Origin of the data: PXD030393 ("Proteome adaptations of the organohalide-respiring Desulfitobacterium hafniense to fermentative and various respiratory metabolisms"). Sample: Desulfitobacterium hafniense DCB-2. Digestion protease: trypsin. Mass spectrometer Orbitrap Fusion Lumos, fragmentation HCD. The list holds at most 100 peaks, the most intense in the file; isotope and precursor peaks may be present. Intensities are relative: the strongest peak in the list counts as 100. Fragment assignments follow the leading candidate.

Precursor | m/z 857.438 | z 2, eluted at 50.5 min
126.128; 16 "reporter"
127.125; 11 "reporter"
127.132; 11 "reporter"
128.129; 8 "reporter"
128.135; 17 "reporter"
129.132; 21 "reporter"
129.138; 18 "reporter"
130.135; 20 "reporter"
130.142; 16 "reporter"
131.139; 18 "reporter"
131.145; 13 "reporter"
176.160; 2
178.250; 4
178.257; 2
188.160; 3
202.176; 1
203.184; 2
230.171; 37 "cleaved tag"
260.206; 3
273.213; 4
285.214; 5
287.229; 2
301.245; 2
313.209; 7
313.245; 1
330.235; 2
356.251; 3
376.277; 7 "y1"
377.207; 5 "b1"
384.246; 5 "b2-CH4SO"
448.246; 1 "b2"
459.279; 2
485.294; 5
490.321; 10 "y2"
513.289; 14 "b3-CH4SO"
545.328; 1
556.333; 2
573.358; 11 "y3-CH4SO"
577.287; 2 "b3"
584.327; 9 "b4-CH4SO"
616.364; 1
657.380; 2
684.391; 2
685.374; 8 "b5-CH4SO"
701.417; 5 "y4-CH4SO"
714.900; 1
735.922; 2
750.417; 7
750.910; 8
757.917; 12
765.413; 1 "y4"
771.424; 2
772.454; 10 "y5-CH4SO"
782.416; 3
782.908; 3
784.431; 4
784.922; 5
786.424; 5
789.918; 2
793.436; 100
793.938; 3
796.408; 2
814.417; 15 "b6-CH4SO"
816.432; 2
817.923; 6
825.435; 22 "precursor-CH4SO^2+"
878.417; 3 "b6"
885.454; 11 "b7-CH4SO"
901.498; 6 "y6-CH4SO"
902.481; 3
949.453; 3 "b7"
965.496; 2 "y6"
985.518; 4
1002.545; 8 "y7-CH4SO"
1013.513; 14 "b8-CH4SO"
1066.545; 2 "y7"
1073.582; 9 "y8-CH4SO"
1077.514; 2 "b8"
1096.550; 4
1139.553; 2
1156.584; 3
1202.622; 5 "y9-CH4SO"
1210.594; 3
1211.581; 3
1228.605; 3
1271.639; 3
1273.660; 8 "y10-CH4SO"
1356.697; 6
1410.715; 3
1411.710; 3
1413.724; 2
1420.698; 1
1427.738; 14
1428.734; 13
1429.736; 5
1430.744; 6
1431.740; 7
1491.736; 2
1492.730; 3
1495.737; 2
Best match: [TMT6plex]-M[Oxidation]AEATEAQM[Oxidation]NK[TMT6plex], 90%
Modified residues: a TMT 6/10/11-plex tag on the N-terminus, oxidation on M1, oxidation on M9 and a TMT 6/10/11-plex tag on K11; Theoretical neutral mass: 1712.8479 Da; Share of listed intensity explained: 56%; Bonds covered: 10 of 10; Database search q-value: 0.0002; Taxon: Desulfitobacterium hafniense; Neutral mass: 1712.861 Da; Residues the ladder does not order: none